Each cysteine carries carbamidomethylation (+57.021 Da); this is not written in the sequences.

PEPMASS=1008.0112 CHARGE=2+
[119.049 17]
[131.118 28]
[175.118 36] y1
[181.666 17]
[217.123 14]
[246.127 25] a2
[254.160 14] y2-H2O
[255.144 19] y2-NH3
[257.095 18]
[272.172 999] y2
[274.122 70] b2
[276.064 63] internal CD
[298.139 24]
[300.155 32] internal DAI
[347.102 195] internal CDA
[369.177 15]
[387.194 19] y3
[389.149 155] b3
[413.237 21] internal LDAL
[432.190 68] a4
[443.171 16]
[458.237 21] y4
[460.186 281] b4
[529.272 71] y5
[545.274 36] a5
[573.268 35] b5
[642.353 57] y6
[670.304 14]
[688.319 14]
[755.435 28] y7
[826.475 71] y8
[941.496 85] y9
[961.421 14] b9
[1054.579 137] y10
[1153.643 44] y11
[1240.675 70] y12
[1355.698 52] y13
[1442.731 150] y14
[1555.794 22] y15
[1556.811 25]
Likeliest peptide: ICDAISDSVLDALLAADPR
Match confidence: high, 99%
Competing matches: none in contention
Modifications: only the fixed ones; Formula: C85H143N23O31S; Monoisotopic mass: 2014.0041 Da; Taxon: Mycobacterium tuberculosis; Neutral mass: 2014.008 Da

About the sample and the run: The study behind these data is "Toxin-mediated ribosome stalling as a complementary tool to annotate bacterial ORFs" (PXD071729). Taxon: Mycobacterium tuberculosis H37Rv. The digestion used trypsin. MS used: Orbitrap Eclipse.